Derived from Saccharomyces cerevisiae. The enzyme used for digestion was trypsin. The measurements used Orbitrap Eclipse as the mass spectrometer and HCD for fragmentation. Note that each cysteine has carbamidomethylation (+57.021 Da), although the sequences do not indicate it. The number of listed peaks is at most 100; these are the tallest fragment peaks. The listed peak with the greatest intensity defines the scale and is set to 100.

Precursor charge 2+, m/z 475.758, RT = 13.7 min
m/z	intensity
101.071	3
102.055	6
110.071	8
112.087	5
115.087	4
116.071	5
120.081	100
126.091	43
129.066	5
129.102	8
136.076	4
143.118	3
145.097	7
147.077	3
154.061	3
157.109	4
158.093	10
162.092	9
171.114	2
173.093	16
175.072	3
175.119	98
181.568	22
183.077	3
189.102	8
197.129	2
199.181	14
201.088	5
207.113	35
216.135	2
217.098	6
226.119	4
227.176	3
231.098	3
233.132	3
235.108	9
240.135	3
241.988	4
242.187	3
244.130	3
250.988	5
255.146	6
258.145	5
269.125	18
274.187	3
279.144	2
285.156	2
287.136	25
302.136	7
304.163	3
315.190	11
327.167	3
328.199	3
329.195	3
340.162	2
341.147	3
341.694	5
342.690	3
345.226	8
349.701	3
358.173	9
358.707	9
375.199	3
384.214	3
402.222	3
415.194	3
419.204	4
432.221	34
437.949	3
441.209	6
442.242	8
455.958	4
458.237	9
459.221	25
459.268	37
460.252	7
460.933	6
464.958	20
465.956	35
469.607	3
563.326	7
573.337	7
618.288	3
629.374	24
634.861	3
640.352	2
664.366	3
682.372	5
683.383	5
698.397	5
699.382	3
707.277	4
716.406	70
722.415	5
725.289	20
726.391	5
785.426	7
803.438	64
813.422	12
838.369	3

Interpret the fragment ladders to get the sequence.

Converting the precursor at m/z 475.758 (2+) to neutral mass gives 949.501 Da.

y-ion ladder, read starting at the C-terminus, from H2O plus a proton (19.018):
y1 175.119: +156.101 = R
y? 345.226: +170.107 = a gap that could be A + V, or G + L/I
y? 459.268: +114.042 = N
y? 629.374: +170.106 = a gap that could be A + V, or G + L/I
y? 716.406: +87.032 = S
y? 803.438: +87.032 = S
Beyond the last y ion, up to the whole peptide (MH+): 147.07 = F

Reading, N- to C-terminus: FSS<170.106>N<170.107>R (unresolved stretches are given as masses).

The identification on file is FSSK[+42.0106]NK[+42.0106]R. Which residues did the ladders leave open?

Gap 170.106 -> K[+42.0106] (170.106)
Gap 170.107 -> K[+42.0106] (170.106)
Total: 949.498 Da calculated, 949.501 Da from the precursor.

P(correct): 90%
Ion assignments:
* 112.09 = imm. R-NH3
* 120.08 = imm. F
* 126.09 = imm. K(ac)-NH3
* 143.12 = imm. K(ac)
* 147.08 = internal SS-CO
* 157.11 = y1-H2O
* 158.09 = y1-NH3
* 175.07 = internal SS
* 175.12 = y1
* 207.11 = a2
* 217.10 = b2-H2O
* 235.11 = b2
* 240.14 = internal SK[+42.0106]-H2O
* 258.15 = internal SK[+42.0106]
* 285.16 = internal K[+42.0106]N
* 315.19 = y4++
* 328.20 = y2-NH3
* 345.23 = y2
* 349.70 = y5-H2O++
* 358.71 = y5++
* 402.22 = y6++
* 442.24 = y3-NH3
* 459.22 = internal SSK[+42.0106]N
* 459.27 = y3
* 629.37 = y4
* 698.40 = y5-H2O
* 699.38 = y5-NH3
* 716.41 = y5
* 785.43 = y6-H2O
* 803.44 = y6